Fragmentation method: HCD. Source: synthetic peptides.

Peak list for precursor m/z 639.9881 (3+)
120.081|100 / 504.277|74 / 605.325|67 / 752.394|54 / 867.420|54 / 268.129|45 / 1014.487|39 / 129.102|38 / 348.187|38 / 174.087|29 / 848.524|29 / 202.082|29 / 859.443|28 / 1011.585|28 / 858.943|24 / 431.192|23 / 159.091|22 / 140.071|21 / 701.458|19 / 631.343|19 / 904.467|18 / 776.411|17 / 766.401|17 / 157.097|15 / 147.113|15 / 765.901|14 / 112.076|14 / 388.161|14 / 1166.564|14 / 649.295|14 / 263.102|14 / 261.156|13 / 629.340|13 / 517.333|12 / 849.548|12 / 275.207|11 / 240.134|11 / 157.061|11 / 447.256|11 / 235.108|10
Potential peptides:
1. NSWKLFQFDFTGVSNK, 0.99
Modified residues: none; Monoisotopic mass: 1916.9421 Da; Explained intensity: 74%; Observed mass: 1916.942 Da; Residues whose order the peaks leave open: N1-S2, K4-L5
Marked peaks:
- 120.081: F immonium
- 129.102: y1-H2O
- 147.113: y1
- 157.097: internal GV
- 159.091: W immonium
- 174.087: a2
- 202.082: b2
- 235.108: internal FD-CO
- 261.156: y2
- 263.102: internal FD
- 348.187: y3
- 388.161: b3
- 447.256: y4
- 504.277: y5
- 605.325: y6
- 629.340: b5
- 752.394: y7
- 765.901: y13^2
- 766.401: y13^2 isotope
- 776.411: b6
- 858.943: y14^2
- 859.443: y14^2 isotope
- 867.420: y8
- 904.467: b7
- 1014.487: y9
- 1166.564: b9